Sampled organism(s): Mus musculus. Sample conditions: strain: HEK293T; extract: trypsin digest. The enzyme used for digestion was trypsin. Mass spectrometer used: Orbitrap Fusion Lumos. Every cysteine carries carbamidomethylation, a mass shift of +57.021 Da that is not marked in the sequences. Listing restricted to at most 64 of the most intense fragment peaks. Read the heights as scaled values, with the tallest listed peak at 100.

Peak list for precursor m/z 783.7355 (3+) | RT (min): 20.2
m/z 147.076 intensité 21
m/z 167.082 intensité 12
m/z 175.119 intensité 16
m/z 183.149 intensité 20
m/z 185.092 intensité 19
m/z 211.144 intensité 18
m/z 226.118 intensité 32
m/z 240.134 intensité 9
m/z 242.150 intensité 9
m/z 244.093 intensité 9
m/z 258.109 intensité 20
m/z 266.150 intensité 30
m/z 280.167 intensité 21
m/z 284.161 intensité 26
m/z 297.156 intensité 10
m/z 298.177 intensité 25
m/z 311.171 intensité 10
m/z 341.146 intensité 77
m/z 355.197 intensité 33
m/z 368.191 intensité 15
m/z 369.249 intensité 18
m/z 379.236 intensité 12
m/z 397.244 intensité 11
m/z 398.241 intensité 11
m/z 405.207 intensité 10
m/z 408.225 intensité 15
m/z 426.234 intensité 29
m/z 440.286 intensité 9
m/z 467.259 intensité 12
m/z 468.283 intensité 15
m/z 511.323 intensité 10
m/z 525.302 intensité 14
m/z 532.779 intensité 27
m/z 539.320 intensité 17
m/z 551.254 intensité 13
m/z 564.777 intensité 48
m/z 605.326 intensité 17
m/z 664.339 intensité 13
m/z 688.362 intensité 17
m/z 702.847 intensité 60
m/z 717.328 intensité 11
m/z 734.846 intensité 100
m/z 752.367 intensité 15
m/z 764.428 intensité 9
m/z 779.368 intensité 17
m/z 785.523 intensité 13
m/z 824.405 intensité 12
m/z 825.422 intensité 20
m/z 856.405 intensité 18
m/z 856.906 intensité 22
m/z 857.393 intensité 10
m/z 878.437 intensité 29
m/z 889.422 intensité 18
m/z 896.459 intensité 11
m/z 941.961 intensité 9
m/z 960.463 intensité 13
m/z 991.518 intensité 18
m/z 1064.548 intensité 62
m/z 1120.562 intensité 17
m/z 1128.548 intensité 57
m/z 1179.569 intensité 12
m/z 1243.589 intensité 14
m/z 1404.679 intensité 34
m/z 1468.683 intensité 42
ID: LPSVAAVGSVPQDPAAHM[+15.9949]SITER (0.99)
Modifications: oxidation on M18; Formula: C100H165N29O34S; Monoisotopic mass: 2348.1794 Da; Error: +2.2 ppm; Share of listed intensity explained: 76%; Cleavages seen: 15 of 22; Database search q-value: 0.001; Organism: Mus musculus; Precursor neutral mass: 2348.185 Da; Residues whose order the peaks leave open: L1-P2, G8-V10, P11-Q12, P14-A15, S19-I20, T21-E22
Fragment matches:
175.119,y1
405.207,y3
605.326,y5
752.367,y6
889.422,y7
960.463,y8
1128.548,y10
564.777,y10(2+)
1243.589,y11
1468.683,y13
734.846,y13(2+)
856.405,y16(2+)
211.144,b2
298.177,b3
397.244,b4
468.283,b5
539.320,b6
688.362,y6-CH4SO
825.422,y7-CH4SO
896.459,y8-CH4SO
1064.548,y10-CH4SO
532.779,y10-CH4SO(2+)
1179.569,y11-CH4SO
1404.679,y13-CH4SO
702.847,y13-CH4SO(2+)
824.405,y16-CH4SO(2+)
280.167,b3-H2O
379.236,b4-H2O
764.428,b9-H2O
183.149,a2
369.249,a4
440.286,a5
511.323,a6
240.134,internal-PAA
242.150,internal-VAA
266.150,internal-PSV-H2O
284.161,internal-PSV
341.146,internal-PQD
355.197,internal-PSVA
426.234,internal-PSVAA
525.302,internal-PSVAAV
856.906,y16(2+)+i